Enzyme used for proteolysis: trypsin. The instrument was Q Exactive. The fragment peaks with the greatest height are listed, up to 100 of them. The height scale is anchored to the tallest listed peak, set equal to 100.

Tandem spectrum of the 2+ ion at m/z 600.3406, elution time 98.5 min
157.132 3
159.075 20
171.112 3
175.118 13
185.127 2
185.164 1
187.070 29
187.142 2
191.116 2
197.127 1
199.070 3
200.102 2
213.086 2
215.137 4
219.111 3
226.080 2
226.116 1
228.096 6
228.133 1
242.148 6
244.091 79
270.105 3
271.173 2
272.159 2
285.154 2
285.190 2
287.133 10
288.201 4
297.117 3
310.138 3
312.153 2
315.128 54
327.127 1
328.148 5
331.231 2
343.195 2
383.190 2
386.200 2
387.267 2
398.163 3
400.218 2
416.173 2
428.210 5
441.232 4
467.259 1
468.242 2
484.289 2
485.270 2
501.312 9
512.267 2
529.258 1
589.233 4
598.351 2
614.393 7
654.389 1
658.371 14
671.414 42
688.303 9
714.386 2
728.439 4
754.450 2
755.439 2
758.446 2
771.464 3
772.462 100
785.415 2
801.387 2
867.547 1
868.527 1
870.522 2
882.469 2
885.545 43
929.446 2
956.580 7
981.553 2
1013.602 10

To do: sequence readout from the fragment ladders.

For precursor m/z 600.3406 and charge 2+: neutral mass 1198.667 Da.

y fragments, read from the C-terminus, starting with one water and one proton (19.018):
y1 175.118: +156.100 = R
y2 288.201: +113.083 = L/I
y3 387.267: +99.066 = V
y4 501.312: +114.045 = N
y5 614.393: +113.081 = L/I
y6 671.414: +57.021 = G
y7 772.462: +101.048 = T
y8 885.545: +113.083 = L/I
y9 956.580: +71.035 = A
y10 1013.602: +57.022 = G
Going from the last y ion to the whole peptide (MH+): 186.07 = tentatively W, or A + D, or E + G, order unknown

b ions in order from the N-terminus, measured from a proton (1.007):
b? 187.070: +186.063 = tentatively W, or A + D, or E + G, order unknown
b? 244.091: +57.021 = G
b? 315.128: +71.037 = A
b? 428.210: +113.082 = L/I
b? 529.258: +101.048 = T

Partial sequence: [gap 186.063]GALTGLNVLR. Any L could be I.

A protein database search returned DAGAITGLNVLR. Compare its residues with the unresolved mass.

DA weighs 186.064, for the gap of 186.063.
Peptide mass: 1198.667 Da (calculated).

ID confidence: 0.99
Annotated peaks: 175.12 is y1 +R | 288.20 is y2 +L | 387.27 is y3 +V | 501.31 is y4 +N | 614.39 is y5 +L | 671.41 is y6 +G | 772.46 is y7 +T | 885.55 is y8 +I | 956.58 is y9 +A | 1013.60 is y10 +G | 187.07 is b2 +DA | 244.09 is b3 +G | 315.13 is b4 +A | 428.21 is b5 +I | 529.26 is b6 +T | 271.17 is y2-NH3 | 484.29 is y4-NH3 | 654.39 is y6-NH3 | 754.45 is y7-H2O | 755.44 is y7-NH3 | 226.08 is b3-H2O | 297.12 is b4-H2O | 159.08 is a2 | 287.13 is a4 | 400.22 is a5 | 157.13 is internal-AI-CO | 171.11 is internal-GL | 185.13 is internal-AI | 187.14 is internal-IT-CO | 197.13 is internal-IT-H2O | 200.10 is internal-AGA | 215.14 is internal-IT | 228.13 is internal-LN | 242.15 is internal-GAI | 272.16 is internal-ITG | 285.15 is internal-GLN | 343.20 is internal-GAIT | 386.20 is internal-TGLN